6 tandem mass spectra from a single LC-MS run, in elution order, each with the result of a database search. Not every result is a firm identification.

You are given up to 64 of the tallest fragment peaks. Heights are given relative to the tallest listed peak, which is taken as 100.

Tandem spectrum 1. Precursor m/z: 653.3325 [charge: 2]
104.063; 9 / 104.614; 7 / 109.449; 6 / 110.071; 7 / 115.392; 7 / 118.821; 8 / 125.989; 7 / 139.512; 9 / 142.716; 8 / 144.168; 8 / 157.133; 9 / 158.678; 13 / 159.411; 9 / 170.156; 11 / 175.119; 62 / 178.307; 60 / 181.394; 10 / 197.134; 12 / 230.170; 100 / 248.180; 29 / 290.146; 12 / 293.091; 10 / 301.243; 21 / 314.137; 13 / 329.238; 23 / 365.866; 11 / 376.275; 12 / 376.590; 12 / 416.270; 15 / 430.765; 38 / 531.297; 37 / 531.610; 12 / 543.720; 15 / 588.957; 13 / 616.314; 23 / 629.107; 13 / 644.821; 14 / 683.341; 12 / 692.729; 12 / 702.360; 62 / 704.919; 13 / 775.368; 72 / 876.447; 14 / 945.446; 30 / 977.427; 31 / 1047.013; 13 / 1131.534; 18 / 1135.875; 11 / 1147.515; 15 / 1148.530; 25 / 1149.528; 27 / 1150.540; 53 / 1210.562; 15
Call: (tmt)-VSDGNINSDR 99%
Monoisotopic mass: 1304.6523 Da
Share of listed intensity explained: 41%
Species: Mus musculus
Assignments:
104.063; 9 <n/a> / 104.614; 7 <n/a> / 109.449; 6 <n/a> / 110.071; 7 <n/a> / 115.392; 7 <n/a> / 118.821; 8 <n/a> / 125.989; 7 <n/a> / 139.512; 9 <n/a> / 142.716; 8 <n/a> / 144.168; 8 <n/a> / 157.133; 9 <n/a> / 158.678; 13 <n/a> / 159.411; 9 <n/a> / 170.156; 11 <n/a> / 175.119; 62 <y1> / 178.307; 60 <n/a> / 181.394; 10 <n/a> / 197.134; 12 <n/a> / 230.170; 100 <tag ion> / 248.180; 29 <n/a> / 290.146; 12 <y2> / 293.091; 10 <n/a> / 301.243; 21 <a1> / 314.137; 13 <n/a> / 329.238; 23 <b1> / 365.866; 11 <n/a> / 376.275; 12 <n/a> / 376.590; 12 <n/a> / 416.270; 15 <b2> / 430.765; 38 <n/a> / 531.297; 37 <b3> / 531.610; 12 <n/a> / 543.720; 15 <n/a> / 588.957; 13 <n/a> / 616.314; 23 <n/a> / 629.107; 13 <n/a> / 644.821; 14 <p-NH3 2+> / 683.341; 12 <n/a> / 692.729; 12 <n/a> / 702.360; 62 <b5> / 704.919; 13 <n/a> / 775.368; 72 <y7> / 876.447; 14 <n/a> / 945.446; 30 <n/a> / 977.427; 31 <y9> / 1047.013; 13 <n/a> / 1131.534; 18 <n/a> / 1135.875; 11 <n/a> / 1147.515; 15 <n/a> / 1148.530; 25 <n/a> / 1149.528; 27 <n/a> / 1150.540; 53 <n/a> / 1210.562; 15 <n/a>

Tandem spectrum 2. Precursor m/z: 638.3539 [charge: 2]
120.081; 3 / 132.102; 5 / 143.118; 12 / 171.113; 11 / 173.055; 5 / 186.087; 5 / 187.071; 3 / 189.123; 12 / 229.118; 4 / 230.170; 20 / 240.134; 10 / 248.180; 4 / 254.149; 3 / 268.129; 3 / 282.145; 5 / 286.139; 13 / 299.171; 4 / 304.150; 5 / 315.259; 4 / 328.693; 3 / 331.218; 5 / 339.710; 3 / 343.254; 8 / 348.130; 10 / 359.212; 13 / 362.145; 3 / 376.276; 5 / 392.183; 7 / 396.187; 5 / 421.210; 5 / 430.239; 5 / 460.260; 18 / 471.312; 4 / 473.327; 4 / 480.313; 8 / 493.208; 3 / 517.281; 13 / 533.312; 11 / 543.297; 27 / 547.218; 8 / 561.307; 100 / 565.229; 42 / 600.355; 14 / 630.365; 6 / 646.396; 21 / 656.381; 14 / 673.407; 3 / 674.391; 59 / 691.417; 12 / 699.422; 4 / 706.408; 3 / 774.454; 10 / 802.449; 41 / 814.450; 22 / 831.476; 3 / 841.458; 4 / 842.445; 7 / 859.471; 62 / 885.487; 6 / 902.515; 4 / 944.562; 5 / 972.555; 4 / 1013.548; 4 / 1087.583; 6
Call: (tmt)-ETTIQGLDGL 99%
Monoisotopic mass: 1274.6921 Da
Share of listed intensity explained: 65%
Species: Mus musculus
Assignments:
120.081; 3 <n/a> / 132.102; 5 <y1> / 143.118; 12 <n/a> / 171.113; 11 <y2-H2O> / 173.055; 5 <int(DG)> / 186.087; 5 <int(QG)> / 187.071; 3 <n/a> / 189.123; 12 <y2> / 229.118; 4 <int(LD)> / 230.170; 20 <tag ion> / 240.134; 10 <n/a> / 248.180; 4 <n/a> / 254.149; 3 <n/a> / 268.129; 3 <n/a> / 282.145; 5 <n/a> / 286.139; 13 <y3-H2O> / 299.171; 4 <int(IQG)> / 304.150; 5 <y3> / 315.259; 4 <n/a> / 328.693; 3 <n/a> / 331.218; 5 <a1> / 339.710; 3 <n/a> / 343.254; 8 <n/a> / 348.130; 10 <n/a> / 359.212; 13 <b1> / 362.145; 3 <n/a> / 376.276; 5 <n/a> / 392.183; 7 <n/a> / 396.187; 5 <n/a> / 421.210; 5 <n/a> / 430.239; 5 <n/a> / 460.260; 18 <b2> / 471.312; 4 <n/a> / 473.327; 4 <n/a> / 480.313; 8 <n/a> / 493.208; 3 <n/a> / 517.281; 13 <n/a> / 533.312; 11 <a3> / 543.297; 27 <b3-H2O> / 547.218; 8 <n/a> / 561.307; 100 <b3> / 565.229; 42 <n/a> / 600.355; 14 <n/a> / 630.365; 6 <n/a> / 646.396; 21 <a4> / 656.381; 14 <b4-H2O> / 673.407; 3 <n/a> / 674.391; 59 <b4> / 691.417; 12 <n/a> / 699.422; 4 <n/a> / 706.408; 3 <n/a> / 774.454; 10 <a5> / 802.449; 41 <b5> / 814.450; 22 <n/a> / 831.476; 3 <a6> / 841.458; 4 <b6-H2O> / 842.445; 7 <b6-NH3> / 859.471; 62 <b6> / 885.487; 6 <n/a> / 902.515; 4 <n/a> / 944.562; 5 <a7> / 972.555; 4 <b7> / 1013.548; 4 <n/a> / 1087.583; 6 <b8>

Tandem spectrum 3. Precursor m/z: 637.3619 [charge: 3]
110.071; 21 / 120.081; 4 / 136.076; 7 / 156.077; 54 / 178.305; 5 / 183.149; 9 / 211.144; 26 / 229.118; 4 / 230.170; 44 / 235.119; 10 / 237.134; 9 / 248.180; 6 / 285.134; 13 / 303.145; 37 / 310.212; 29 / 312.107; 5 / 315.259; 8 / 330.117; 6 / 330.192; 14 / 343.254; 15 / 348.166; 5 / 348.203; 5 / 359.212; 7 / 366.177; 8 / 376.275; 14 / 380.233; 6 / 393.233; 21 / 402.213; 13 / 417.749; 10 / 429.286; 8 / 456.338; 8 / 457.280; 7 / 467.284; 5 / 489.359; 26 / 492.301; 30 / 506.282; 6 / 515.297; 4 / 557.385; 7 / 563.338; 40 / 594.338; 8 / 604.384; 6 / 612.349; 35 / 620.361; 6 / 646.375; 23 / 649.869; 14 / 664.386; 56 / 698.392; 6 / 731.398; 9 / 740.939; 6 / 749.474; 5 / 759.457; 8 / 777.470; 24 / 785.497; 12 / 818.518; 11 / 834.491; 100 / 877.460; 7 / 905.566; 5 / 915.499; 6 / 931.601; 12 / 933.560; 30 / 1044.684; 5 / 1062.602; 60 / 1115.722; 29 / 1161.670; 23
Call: (tmt)-YVATLGVEVHPLVFH 99%
Monoisotopic mass: 1909.0665 Da
Share of listed intensity explained: 74%
Species: Mus musculus
Assignments:
110.071; 21 <Imm-H> / 120.081; 4 <Imm-F> / 136.076; 7 <Imm-Y> / 156.077; 54 <y1> / 178.305; 5 <n/a> / 183.149; 9 <int(PL-CO)> / 211.144; 26 <int(PL)> / 229.118; 4 <int(VE)> / 230.170; 44 <tag ion> / 235.119; 10 <int(HP)> / 237.134; 9 <int(VH)> / 248.180; 6 <n/a> / 285.134; 13 <y2-H2O> / 303.145; 37 <y2> / 310.212; 29 <int(PLV)> / 312.107; 5 <n/a> / 315.259; 8 <n/a> / 330.117; 6 <n/a> / 330.192; 14 <n/a> / 343.254; 15 <n/a> / 348.166; 5 <int(EVH-H2O)> / 348.203; 5 <int(HPL)> / 359.212; 7 <n/a> / 366.177; 8 <int(EVH)> / 376.275; 14 <n/a> / 380.233; 6 <n/a> / 393.233; 21 <b1> / 402.213; 13 <y3> / 417.749; 10 <n/a> / 429.286; 8 <n/a> / 456.338; 8 <n/a> / 457.280; 7 <int(PLVF)> / 467.284; 5 <n/a> / 489.359; 26 <n/a> / 492.301; 30 <b2> / 506.282; 6 <n/a> / 515.297; 4 <y4> / 557.385; 7 <n/a> / 563.338; 40 <b3> / 594.338; 8 <n/a> / 604.384; 6 <n/a> / 612.349; 35 <y5> / 620.361; 6 <n/a> / 646.375; 23 <b4-H2O> / 649.869; 14 <b10 2+> / 664.386; 56 <b4> / 698.392; 6 <b11 2+> / 731.398; 9 <n/a> / 740.939; 6 <n/a> / 749.474; 5 <a5> / 759.457; 8 <b5-H2O> / 777.470; 24 <b5> / 785.497; 12 <n/a> / 818.518; 11 <n/a> / 834.491; 100 <b6> / 877.460; 7 <n/a> / 905.566; 5 <a7> / 915.499; 6 <n/a> / 931.601; 12 <n/a> / 933.560; 30 <b7> / 1044.684; 5 <n/a> / 1062.602; 60 <b8> / 1115.722; 29 <n/a> / 1161.670; 23 <b9>

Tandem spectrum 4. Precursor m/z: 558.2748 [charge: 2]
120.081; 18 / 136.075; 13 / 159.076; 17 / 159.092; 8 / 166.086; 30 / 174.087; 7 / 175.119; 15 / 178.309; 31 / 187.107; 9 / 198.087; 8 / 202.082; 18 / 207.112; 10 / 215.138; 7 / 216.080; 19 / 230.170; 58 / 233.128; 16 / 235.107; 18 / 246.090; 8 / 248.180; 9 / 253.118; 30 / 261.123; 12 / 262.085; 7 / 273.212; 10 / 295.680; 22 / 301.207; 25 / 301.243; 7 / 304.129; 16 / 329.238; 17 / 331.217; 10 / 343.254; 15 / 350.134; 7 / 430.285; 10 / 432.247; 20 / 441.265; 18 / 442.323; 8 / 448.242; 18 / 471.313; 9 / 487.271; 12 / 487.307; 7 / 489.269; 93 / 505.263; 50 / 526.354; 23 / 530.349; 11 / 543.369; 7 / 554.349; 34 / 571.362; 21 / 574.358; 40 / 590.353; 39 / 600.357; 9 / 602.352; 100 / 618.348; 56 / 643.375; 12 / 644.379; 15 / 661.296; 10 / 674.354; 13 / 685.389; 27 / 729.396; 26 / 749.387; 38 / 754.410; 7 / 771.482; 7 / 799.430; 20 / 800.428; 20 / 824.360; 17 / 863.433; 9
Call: (tmt)-AMGIM(ox)NSF 50%; or (tmt)-AM(ox)GIMNSF 45%
These differ only in where the modification sits.
Assignments under the best match:
120.081; 18 <Imm-F> / 136.075; 13 <n/a> / 159.076; 17 <n/a> / 159.092; 8 <n/a> / 166.086; 30 <y1> / 174.087; 7 <n/a> / 175.119; 15 <n/a> / 178.309; 31 <n/a> / 187.107; 9 <n/a> / 198.087; 8 <n/a> / 202.082; 18 <n/a> / 207.112; 10 <n/a> / 215.138; 7 <n/a> / 216.080; 19 <n/a> / 230.170; 58 <tag ion> / 233.128; 16 <n/a> / 235.107; 18 <y2-H2O> / 246.090; 8 <n/a> / 248.180; 9 <n/a> / 253.118; 30 <y2> / 261.123; 12 <n/a> / 262.085; 7 <n/a> / 273.212; 10 <a1> / 295.680; 22 <n/a> / 301.207; 25 <b1> / 301.243; 7 <n/a> / 304.129; 16 <n/a> / 329.238; 17 <n/a> / 331.217; 10 <n/a> / 343.254; 15 <n/a> / 350.134; 7 <y3-NH3> / 430.285; 10 <n/a> / 432.247; 20 <b2> / 441.265; 18 <n/a> / 442.323; 8 <n/a> / 448.242; 18 <n/a> / 471.313; 9 <n/a> / 487.271; 12 <n/a> / 487.307; 7 <n/a> / 489.269; 93 <b3> / 505.263; 50 <n/a> / 526.354; 23 <n/a> / 530.349; 11 <n/a> / 543.369; 7 <n/a> / 554.349; 34 <n/a> / 571.362; 21 <n/a> / 574.358; 40 <a4> / 590.353; 39 <n/a> / 600.357; 9 <n/a> / 602.352; 100 <b4> / 618.348; 56 <n/a> / 643.375; 12 <n/a> / 644.379; 15 <n/a> / 661.296; 10 <n/a> / 674.354; 13 <n/a> / 685.389; 27 <b5-CH4SO> / 729.396; 26 <n/a> / 749.387; 38 <b5> / 754.410; 7 <n/a> / 771.482; 7 <n/a> / 799.430; 20 <b6-CH4SO> / 800.428; 20 <b6-CH4SO iso1> / 824.360; 17 <n/a> / 863.433; 9 <b6>

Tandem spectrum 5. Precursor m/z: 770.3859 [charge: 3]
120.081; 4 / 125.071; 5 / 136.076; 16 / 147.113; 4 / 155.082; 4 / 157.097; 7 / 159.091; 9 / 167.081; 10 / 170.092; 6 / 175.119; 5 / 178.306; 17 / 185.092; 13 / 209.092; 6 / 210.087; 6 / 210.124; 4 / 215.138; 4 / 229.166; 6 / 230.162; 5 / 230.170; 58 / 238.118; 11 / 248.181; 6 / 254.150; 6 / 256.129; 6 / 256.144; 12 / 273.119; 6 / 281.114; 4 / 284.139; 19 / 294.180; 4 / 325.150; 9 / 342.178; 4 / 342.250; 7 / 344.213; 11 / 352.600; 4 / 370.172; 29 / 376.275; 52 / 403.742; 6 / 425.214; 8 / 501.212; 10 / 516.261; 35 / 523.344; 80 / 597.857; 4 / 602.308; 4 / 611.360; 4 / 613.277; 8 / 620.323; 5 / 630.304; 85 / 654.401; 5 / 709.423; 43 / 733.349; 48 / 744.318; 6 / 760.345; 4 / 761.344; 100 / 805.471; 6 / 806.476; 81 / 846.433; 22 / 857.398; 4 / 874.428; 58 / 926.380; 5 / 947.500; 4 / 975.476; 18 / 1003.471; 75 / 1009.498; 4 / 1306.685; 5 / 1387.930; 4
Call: (tmt)-NGDNMLEPSANMPWFK(tmt) 99%
Monoisotopic mass: 2308.1386 Da
Share of listed intensity explained: 84%
Species: Mus musculus
Assignments:
120.081; 4 <Imm-F> / 125.071; 5 <n/a> / 136.076; 16 <n/a> / 147.113; 4 <n/a> / 155.082; 4 <n/a> / 157.097; 7 <int(PS-CO)> / 159.091; 9 <Imm-W> / 167.081; 10 <int(PS-H2O)> / 170.092; 6 <n/a> / 175.119; 5 <n/a> / 178.306; 17 <n/a> / 185.092; 13 <int(PS)> / 209.092; 6 <n/a> / 210.087; 6 <n/a> / 210.124; 4 <n/a> / 215.138; 4 <n/a> / 229.166; 6 <n/a> / 230.162; 5 <n/a> / 230.170; 58 <tag ion> / 238.118; 11 <int(PSA-H2O)> / 248.181; 6 <n/a> / 254.150; 6 <n/a> / 256.129; 6 <int(PSA)> / 256.144; 12 <int(PW-CO)> / 273.119; 6 <int(SAN)> / 281.114; 4 <n/a> / 284.139; 19 <int(PW)> / 294.180; 4 <n/a> / 325.150; 9 <n/a> / 342.178; 4 <n/a> / 342.250; 7 <n/a> / 344.213; 11 <b1> / 352.600; 4 <n/a> / 370.172; 29 <int(PSAN)> / 376.275; 52 <y1> / 403.742; 6 <y4 2+> / 425.214; 8 <n/a> / 501.212; 10 <int(PSANM)> / 516.261; 35 <b3> / 523.344; 80 <y2> / 597.857; 4 <n/a> / 602.308; 4 <a4> / 611.360; 4 <n/a> / 613.277; 8 <b4-NH3> / 620.323; 5 <n/a> / 630.304; 85 <b4> / 654.401; 5 <n/a> / 709.423; 43 <y3> / 733.349; 48 <a5> / 744.318; 6 <b5-NH3> / 760.345; 4 <n/a> / 761.344; 100 <b5> / 805.471; 6 <n/a> / 806.476; 81 <y4> / 846.433; 22 <a6> / 857.398; 4 <b6-NH3> / 874.428; 58 <b6> / 926.380; 5 <n/a> / 947.500; 4 <n/a> / 975.476; 18 <a7> / 1003.471; 75 <b7> / 1009.498; 4 <n/a> / 1306.685; 5 <y9> / 1387.930; 4 <n/a>

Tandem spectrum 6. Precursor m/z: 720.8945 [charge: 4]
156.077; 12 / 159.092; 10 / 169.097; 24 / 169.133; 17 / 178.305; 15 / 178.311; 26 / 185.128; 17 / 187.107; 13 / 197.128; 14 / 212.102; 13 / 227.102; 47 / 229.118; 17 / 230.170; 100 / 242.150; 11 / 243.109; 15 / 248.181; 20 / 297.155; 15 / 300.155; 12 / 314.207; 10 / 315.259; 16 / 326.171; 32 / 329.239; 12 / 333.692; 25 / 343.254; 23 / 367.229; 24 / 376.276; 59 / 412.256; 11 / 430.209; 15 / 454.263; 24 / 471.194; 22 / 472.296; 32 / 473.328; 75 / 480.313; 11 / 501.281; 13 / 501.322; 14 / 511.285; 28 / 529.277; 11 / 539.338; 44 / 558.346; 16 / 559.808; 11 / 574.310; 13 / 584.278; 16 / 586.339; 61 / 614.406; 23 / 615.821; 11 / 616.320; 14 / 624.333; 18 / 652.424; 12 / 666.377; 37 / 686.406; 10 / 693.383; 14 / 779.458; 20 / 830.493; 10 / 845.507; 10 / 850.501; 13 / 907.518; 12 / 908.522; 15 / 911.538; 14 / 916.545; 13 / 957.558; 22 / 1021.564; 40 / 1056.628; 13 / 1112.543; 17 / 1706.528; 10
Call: (tmt)-HIADLAGNPEVILPVPAFNVINGGSH 99%
Monoisotopic mass: 2879.5497 Da
Share of listed intensity explained: 41%
Assignments:
156.077; 12 <y1> / 159.092; 10 <n/a> / 169.097; 24 <n/a> / 169.133; 17 <n/a> / 178.305; 15 <n/a> / 178.311; 26 <n/a> / 185.128; 17 <n/a> / 187.107; 13 <n/a> / 197.128; 14 <n/a> / 212.102; 13 <n/a> / 227.102; 47 <n/a> / 229.118; 17 <n/a> / 230.170; 100 <tag ion> / 242.150; 11 <int(LAG)> / 243.109; 15 <y2> / 248.181; 20 <n/a> / 297.155; 15 <n/a> / 300.155; 12 <int(IAD)> / 314.207; 10 <n/a> / 315.259; 16 <n/a> / 326.171; 32 <int(PEV)> / 329.239; 12 <n/a> / 333.692; 25 <b4 2+> / 343.254; 23 <n/a> / 367.229; 24 <b1> / 376.276; 59 <n/a> / 412.256; 11 <n/a> / 430.209; 15 <int(PAFN)> / 454.263; 24 <b7 2+> / 471.194; 22 <y5> / 472.296; 32 <n/a> / 473.328; 75 <n/a> / 480.313; 11 <b2> / 501.281; 13 <n/a> / 501.322; 14 <n/a> / 511.285; 28 <b8 2+> / 529.277; 11 <int(PAFNV)> / 539.338; 44 <n/a> / 558.346; 16 <n/a> / 559.808; 11 <b9 2+> / 574.310; 13 <n/a> / 584.278; 16 <y6> / 586.339; 61 <n/a> / 614.406; 23 <n/a> / 615.821; 11 <b10-NH3 2+> / 616.320; 14 <b10-NH3 2+ iso1> / 624.333; 18 <b10 2+> / 652.424; 12 <n/a> / 666.377; 37 <b4> / 686.406; 10 <n/a> / 693.383; 14 <n/a> / 779.458; 20 <b5> / 830.493; 10 <n/a> / 845.507; 10 <n/a> / 850.501; 13 <b6> / 907.518; 12 <b7> / 908.522; 15 <n/a> / 911.538; 14 <n/a> / 916.545; 13 <n/a> / 957.558; 22 <n/a> / 1021.564; 40 <b8> / 1056.628; 13 <n/a> / 1112.543; 17 <y11> / 1706.528; 10 <n/a>

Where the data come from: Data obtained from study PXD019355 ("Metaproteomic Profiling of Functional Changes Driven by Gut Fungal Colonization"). Sample source (organism): Mus musculus. Sample conditions: material: jejunal tissue. Digestion: trypsin. The mass spectrometer used was Orbitrap Fusion Lumos, with HCD as the fragmentation method.